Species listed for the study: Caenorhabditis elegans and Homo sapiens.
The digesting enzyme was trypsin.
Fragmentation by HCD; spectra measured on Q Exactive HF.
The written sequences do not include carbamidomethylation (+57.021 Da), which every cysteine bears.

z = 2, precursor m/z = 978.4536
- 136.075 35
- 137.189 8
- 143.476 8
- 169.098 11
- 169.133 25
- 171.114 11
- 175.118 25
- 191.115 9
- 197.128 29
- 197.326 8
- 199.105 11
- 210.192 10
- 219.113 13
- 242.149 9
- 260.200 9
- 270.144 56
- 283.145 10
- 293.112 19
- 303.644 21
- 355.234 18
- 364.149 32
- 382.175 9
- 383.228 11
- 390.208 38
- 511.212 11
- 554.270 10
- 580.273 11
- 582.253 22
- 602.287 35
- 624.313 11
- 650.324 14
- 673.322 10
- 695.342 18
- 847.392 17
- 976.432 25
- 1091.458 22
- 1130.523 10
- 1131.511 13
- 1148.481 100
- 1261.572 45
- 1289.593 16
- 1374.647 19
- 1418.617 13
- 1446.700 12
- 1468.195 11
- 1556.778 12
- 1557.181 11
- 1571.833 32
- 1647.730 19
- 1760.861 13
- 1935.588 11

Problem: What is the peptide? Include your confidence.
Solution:
- AFYEALIGDESSAPDSQR (prob. 99%)

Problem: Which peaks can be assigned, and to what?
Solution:
1148.481 → y11
1261.572 → y12
390.208 → y3
602.287 → y5
136.075 → imm Y
364.149 → int(YEA)
175.118 → y1
976.432 → y9
1091.458 → y10
582.253 → b5
293.112 → int(YE)
1374.647 → y13
355.234 → int(ALIG)
695.342 → b6
847.392 → y8
219.113 → b2
171.114 → int(IG)
169.098 → int(AP)
511.212 → b4
673.322 → y6
382.175 → b3
191.115 → a2

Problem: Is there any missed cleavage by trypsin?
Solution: No missed cleavages.

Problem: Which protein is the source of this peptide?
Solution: G patch domain and ankyrin repeat-containing protein 1 (GPANK1, O95872, Homo sapiens), residues 42 to 59.

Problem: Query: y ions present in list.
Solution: y1, y3, y5, y6, y8, y9, y10, y11, y12 and y13.

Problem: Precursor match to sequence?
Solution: Theoretical m/z = 978.4527, thus error = +0.9 ppm.